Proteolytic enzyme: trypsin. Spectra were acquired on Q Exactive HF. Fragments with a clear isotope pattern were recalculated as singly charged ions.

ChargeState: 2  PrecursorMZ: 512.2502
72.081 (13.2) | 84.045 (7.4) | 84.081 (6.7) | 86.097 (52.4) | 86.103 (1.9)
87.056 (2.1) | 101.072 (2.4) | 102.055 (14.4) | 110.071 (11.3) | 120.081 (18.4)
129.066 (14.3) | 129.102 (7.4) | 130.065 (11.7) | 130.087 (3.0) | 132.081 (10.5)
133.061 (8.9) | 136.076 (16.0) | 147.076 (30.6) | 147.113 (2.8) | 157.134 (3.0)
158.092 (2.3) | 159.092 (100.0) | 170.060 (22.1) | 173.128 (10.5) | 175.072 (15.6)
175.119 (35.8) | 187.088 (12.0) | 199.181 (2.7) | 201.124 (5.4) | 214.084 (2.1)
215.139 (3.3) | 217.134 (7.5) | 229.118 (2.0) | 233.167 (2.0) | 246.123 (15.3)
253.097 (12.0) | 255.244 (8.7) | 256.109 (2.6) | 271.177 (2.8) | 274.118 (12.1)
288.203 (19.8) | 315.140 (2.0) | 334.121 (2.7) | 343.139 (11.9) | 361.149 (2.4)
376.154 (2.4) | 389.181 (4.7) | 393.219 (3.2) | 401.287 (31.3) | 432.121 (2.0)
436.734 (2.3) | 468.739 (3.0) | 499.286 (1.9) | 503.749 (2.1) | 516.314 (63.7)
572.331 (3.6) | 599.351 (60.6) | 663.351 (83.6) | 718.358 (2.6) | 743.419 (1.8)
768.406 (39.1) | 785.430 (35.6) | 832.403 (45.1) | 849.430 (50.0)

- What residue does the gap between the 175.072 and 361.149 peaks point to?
  For a gap of 186.077, the match is tryptophan (W), with residue mass 186.079.

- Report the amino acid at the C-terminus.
  R, that is, arginine.

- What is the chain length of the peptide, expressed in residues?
  8 residues.

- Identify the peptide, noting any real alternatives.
  - SSWM(ox)DLLR [confident, 99%]

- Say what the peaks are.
  L/I immonium (86.097) | a2 (147.076) | y1-NH3 (158.092) | W immonium (159.092) | b2 (175.072) | y1 (175.119) | int. DL-CO (201.124) | int. DL (229.118) | int. SW-CO (246.123) | int. SW-H2O (256.109) | y2-NH3 (271.177) | int. SW (274.118) | y2 (288.203) | int. WM(ox) (334.121) | b3-H2O (343.139) | b3 (361.149) | int. M(ox)DL (376.154) | y3 (401.287) | y7-CH4SO(2+) (436.734) | y7(2+) (468.739) | y4-NH3 (499.286) | y4 (516.314) | y5-CH4SO (599.351) | y5 (663.351) | y6-CH4SO (785.430) | y6-NH3 (832.403) | y6 (849.430)

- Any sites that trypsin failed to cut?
  None were missed.